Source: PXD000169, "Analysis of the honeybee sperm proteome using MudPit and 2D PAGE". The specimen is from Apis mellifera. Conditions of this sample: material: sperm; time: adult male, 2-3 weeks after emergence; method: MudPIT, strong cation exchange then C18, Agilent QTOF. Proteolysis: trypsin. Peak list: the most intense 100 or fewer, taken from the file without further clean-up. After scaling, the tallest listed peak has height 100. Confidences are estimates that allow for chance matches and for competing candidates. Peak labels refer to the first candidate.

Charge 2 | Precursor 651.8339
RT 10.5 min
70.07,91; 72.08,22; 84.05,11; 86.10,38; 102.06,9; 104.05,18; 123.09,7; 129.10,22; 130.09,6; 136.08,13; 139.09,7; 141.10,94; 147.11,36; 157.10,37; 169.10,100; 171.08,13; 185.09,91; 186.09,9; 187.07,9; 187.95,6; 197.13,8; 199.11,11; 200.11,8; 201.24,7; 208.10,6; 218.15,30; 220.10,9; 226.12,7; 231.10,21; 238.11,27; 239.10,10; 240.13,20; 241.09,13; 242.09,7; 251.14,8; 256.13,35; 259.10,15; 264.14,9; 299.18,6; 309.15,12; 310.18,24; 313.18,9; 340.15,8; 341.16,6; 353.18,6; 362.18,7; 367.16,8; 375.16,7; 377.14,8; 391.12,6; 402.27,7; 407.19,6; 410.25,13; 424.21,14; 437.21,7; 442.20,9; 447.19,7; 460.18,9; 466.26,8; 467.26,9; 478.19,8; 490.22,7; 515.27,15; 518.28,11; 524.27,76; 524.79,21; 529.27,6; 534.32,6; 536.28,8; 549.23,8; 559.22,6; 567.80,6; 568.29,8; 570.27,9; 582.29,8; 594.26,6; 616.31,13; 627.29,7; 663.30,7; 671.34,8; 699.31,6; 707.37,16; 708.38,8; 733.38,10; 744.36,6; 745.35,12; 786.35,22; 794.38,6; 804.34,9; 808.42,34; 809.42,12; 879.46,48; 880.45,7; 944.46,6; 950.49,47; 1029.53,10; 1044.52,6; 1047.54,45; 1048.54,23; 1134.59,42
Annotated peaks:
ion	m/z
imm(P)	70.07
imm(L/I)	86.10
imm(M)	104.05
y1-H2O	129.10
y1-NH3	130.09
a2	141.10
y1	147.11
PS-CO internal	157.10
b2	169.10
PS internal	185.09
y2	218.15
b3-H2O	238.11
PAA internal	240.13
b3	256.13
b4	353.18
SSMA internal	377.14
y4	402.27
b5	424.21
y11-H2O++	515.27
y11++	524.27
y12++	567.80
y13++	616.31
y7	707.37
y7 iso1	708.38
y8	808.42
y8 iso1	809.42
y9	879.46
y10	950.49
y11-H2O	1029.53
y11	1047.54
y11 iso1	1048.54
y12	1134.59
Best candidate: APSPAATSSMAIAK
Match probability: 90%
Mods: none
Calculated monoisotopic mass: 1301.6649 Da
Precursor mass error: -9.0 ppm
Intensity explained: 63%
Bonds covered: 10 of 13
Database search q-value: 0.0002
Protein: L-2-hydroxyglutarate dehydrogenase, mitochondrial (410999, A0A7M7GZX1)
Residues: 429-442
Organism: Apis mellifera
Neutral mass: 1301.653 Da
Specificity: one end was not made by the enzyme